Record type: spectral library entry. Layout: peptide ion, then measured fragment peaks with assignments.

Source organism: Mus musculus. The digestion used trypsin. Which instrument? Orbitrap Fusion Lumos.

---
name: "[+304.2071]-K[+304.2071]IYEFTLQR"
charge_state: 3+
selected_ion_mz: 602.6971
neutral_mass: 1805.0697
moz: [110.071, 120.081, 158.092, 175.119, 230.170, 286.151, 303.177, 305.214, 416.261, 451.319, 517.308, 558.299, 664.377, 709.521, 737.516, 793.420, 822.973, 850.601, 956.482, 1013.663, 1069.566, 1142.704, 1204.702, 1289.773, 1346.797, 1372.810, 1390.821, 1413.763, 1419.788, 1483.799, 1491.825, 1495.835, 1501.867, 1512.802, 1519.817, 1521.819, 1573.903, 1576.910, 1645.939, 1674.936]
int: [5, 6, 6, 43, 22, 10, 6, 10, 5, 6, 7, 4, 28, 7, 17, 10, 36, 11, 24, 10, 26, 25, 5, 19, 7, 12, 24, 5, 5, 20, 31, 59, 6, 5, 6, 10, 5, 14, 100, 7]
ann: [null, "F immonium", "y1-17", "y1", null, "y2-17", "y2", "intact tag", "y3", null, "y4", null, "y5", "a1", "b1", "y6", null, "b2", "y7", "b3", "y8", "b4", null, "b5", null, "b6-18", "b6", null, null, null, null, null, null, null, null, null, null, null, null, null]
Confidence: 99%

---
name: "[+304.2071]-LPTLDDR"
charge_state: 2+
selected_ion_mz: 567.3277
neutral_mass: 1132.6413
moz: [112.087, 116.070, 158.056, 158.092, 175.119, 181.097, 199.107, 230.170, 255.109, 273.119, 290.146, 294.181, 304.230, 305.214, 312.191, 388.146, 390.303, 405.173, 418.298, 427.218, 451.319, 501.230, 518.256, 542.245, 559.271, 598.388, 616.398, 656.324, 698.346, 699.331, 716.356, 729.482, 829.440, 844.508, 904.483, 955.488, 959.523, 972.511, 1001.507, 1115.637]
int: [2, 2, 2, 5, 54, 2, 2, 5, 2, 7, 100, 2, 2, 13, 2, 4, 18, 3, 59, 7, 2, 2, 2, 6, 2, 3, 9, 4, 2, 7, 25, 3, 2, 22, 5, 5, 8, 21, 2, 2]
ann: ["R-17 immonium", null, null, "y1-17", "y1", "internal-PT-18", "internal-PT", null, null, "y2-17", "y2", "internal-PTL-18", null, "intact tag", "internal-PTL", "y3-17", "a1", "y3", "b1", "internal-PTLD", null, "y4-17", "y4", "internal-PTLDD", null, "b3-18", "b3", null, "y6-18", "y6-17", "y6", "b4", null, "b5", null, null, null, null, null, null]
Confidence: 99%

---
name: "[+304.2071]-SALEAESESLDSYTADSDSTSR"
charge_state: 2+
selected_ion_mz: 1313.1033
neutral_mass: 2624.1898
moz: [175.118, 230.170, 233.180, 305.214, 364.251, 392.246, 418.298, 435.288, 450.230, 463.283, 475.319, 548.371, 576.367, 584.304, 652.289, 659.403, 677.415, 702.446, 705.409, 730.441, 767.314, 776.448, 838.354, 896.446, 905.488, 939.401, 992.522, 998.555, 1102.462, 1121.563, 1171.478, 1189.496, 1208.594, 1305.527, 1436.707, 1504.637, 1634.699, 1721.714, 1921.798, 2608.187]
int: [12, 9, 9, 11, 8, 35, 11, 8, 92, 42, 6, 12, 34, 11, 100, 6, 9, 7, 46, 26, 10, 21, 8, 6, 25, 11, 7, 6, 7, 14, 6, 72, 8, 7, 12, 10, 6, 20, 16, 14]
ann: ["y1", null, null, "intact tag", "a1", "b1", null, "a2", "y4", "b2", null, "a3", "b3", null, "y6", null, "a4", null, "b4", null, "y7", "b5", "y8", null, "b6", "y9", "b7", null, "y10", "b8", "y11-18", "y11", "b9", null, "b11", "y14", null, null, null, null]
Confidence: 99%

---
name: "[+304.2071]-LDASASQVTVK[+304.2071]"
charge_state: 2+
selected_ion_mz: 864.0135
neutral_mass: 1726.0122
moz: [149.206, 149.226, 175.119, 190.873, 230.170, 305.214, 388.286, 390.303, 418.298, 432.138, 451.320, 533.326, 550.388, 600.407, 604.363, 651.437, 691.393, 750.508, 759.969, 762.430, 767.603, 837.084, 837.423, 849.459, 866.492, 959.512, 965.598, 977.520, 1076.591, 1123.662, 1175.559, 1177.628, 1194.694, 1258.703, 1309.732, 1316.714, 1436.686, 1553.893, 1566.883, 1682.942]
int: [14, 12, 13, 10, 50, 46, 19, 28, 51, 12, 100, 71, 33, 11, 16, 80, 52, 23, 32, 36, 14, 17, 36, 20, 14, 22, 21, 61, 61, 16, 17, 23, 17, 16, 21, 14, 12, 14, 31, 19]
ann: [null, null, null, null, null, "intact tag", null, "a1", "b1", null, "y1", "b2", "y2", null, "b3", "y3", "b4", "y4", null, "b5", null, null, null, "b6", null, "b7-18", "y6", "b7", "b8", "y8", null, "b9", "y9", "b10-18", "y10", null, null, null, null, null]
Confidence: 99%

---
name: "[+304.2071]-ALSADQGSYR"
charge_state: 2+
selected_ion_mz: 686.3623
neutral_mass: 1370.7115
moz: [110.071, 136.075, 158.092, 175.118, 223.107, 230.169, 232.176, 305.214, 321.155, 348.256, 376.251, 381.720, 451.318, 489.335, 576.366, 592.283, 610.293, 647.403, 709.403, 725.320, 762.429, 780.440, 799.404, 879.508, 883.389, 890.484, 910.440, 927.463, 996.471, 1016.568, 1040.544, 1067.505, 1139.540, 1142.548, 1193.561, 1210.577, 1211.578, 1214.587, 1240.579, 1353.703]
int: [16, 8, 5, 23, 4, 10, 3, 9, 8, 5, 21, 4, 4, 14, 10, 8, 85, 6, 3, 4, 35, 12, 15, 14, 12, 4, 5, 6, 15, 4, 5, 6, 5, 8, 9, 32, 100, 50, 6, 6]
ann: [null, "Y immonium", "y1-17", "y1", null, null, null, "intact tag", "y2-17", "a1", "b1", null, null, "b2", "b3", "y5-18", "y5", "b4", null, "y6", "b5", null, null, null, "y8", "b6", null, null, "y9", null, null, null, null, null, null, null, null, null, null, null]
Confidence: 99%

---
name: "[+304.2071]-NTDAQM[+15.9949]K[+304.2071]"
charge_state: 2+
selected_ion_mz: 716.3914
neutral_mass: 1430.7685
moz: [149.202, 230.170, 276.215, 305.214, 348.256, 376.287, 388.287, 391.261, 419.256, 442.272, 451.319, 492.310, 520.304, 534.356, 598.354, 607.336, 635.330, 662.414, 678.374, 706.366, 723.393, 733.451, 797.447, 806.430, 834.425, 848.479, 917.462, 949.522, 978.479, 1063.567, 1138.610, 1193.628, 1206.636, 1207.635, 1210.647, 1271.638, 1274.643, 1282.723, 1350.751, 1367.773]
int: [6, 46, 14, 29, 13, 9, 16, 6, 27, 7, 29, 7, 8, 28, 7, 7, 59, 15, 7, 30, 9, 32, 8, 17, 37, 8, 14, 11, 9, 13, 13, 7, 6, 17, 29, 8, 9, 11, 9, 100]
ann: [null, null, null, "intact tag", null, null, null, "a1", "b1", null, "y1", "a2", "b2", "y2-64", "y2", "a3", "b3", "y3-64", "a4", "b4", null, "y4-64", "y4", "a5", "b5", "y5-64", "b6-64", "y6-64", null, null, null, null, null, null, null, null, null, null, null, null]
Confidence: 99%